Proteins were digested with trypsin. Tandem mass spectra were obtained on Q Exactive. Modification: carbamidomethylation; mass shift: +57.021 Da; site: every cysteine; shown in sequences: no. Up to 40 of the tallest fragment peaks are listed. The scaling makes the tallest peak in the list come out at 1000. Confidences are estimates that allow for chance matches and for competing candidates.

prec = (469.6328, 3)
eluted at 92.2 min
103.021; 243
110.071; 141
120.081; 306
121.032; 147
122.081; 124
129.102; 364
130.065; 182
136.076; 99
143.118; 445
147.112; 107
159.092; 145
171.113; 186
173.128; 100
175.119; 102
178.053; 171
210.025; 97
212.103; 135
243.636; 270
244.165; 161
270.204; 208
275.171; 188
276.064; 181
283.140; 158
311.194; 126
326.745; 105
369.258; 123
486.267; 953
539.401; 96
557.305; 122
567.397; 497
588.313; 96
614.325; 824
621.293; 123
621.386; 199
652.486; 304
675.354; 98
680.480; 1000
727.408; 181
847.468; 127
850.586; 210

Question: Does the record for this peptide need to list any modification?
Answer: No, there is none to report.

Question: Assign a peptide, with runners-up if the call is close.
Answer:
#1 VLRVVLLGAPNAGK, high, 99%

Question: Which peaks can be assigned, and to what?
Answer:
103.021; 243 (n/a)
110.071; 141 (n/a)
120.081; 306 (n/a)
121.032; 147 (n/a)
122.081; 124 (n/a)
129.102; 364 (y1-H2O)
130.065; 182 (n/a)
136.076; 99 (n/a)
143.118; 445 (internal LG-CO)
147.112; 107 (y1)
159.092; 145 (n/a)
171.113; 186 (internal LG)
173.128; 100 (n/a)
175.119; 102 (n/a)
178.053; 171 (n/a)
210.025; 97 (n/a)
212.103; 135 (internal PN)
243.636; 270 (y5 2+)
244.165; 161 (n/a)
270.204; 208 (n/a)
275.171; 188 (y3)
276.064; 181 (n/a)
283.140; 158 (internal APN)
311.194; 126 (n/a)
326.745; 105 (n/a)
369.258; 123 (b3)
486.267; 953 (y5)
539.401; 96 (a5)
557.305; 122 (y6)
567.397; 497 (b5)
588.313; 96 (n/a)
614.325; 824 (y7)
621.293; 123 (n/a)
621.386; 199 (n/a)
652.486; 304 (a6)
675.354; 98 (n/a)
680.480; 1000 (b6)
727.408; 181 (y8)
847.468; 127 (n/a)
850.586; 210 (b8)

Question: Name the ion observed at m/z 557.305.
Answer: Ion y6 is the peak at m/z 557.305: the last 6 residues (APNAGK), charge 1+.

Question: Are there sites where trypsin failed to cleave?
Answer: 1: after R3.

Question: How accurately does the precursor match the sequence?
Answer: From the calculated m/z, 469.6329, an error of -0.2 ppm follows.

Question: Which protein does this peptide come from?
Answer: GTPase Era, mitochondrial (ERAL1, O75616, Homo sapiens), residues 113 to 126 (not unique: other genes encoding it, 2).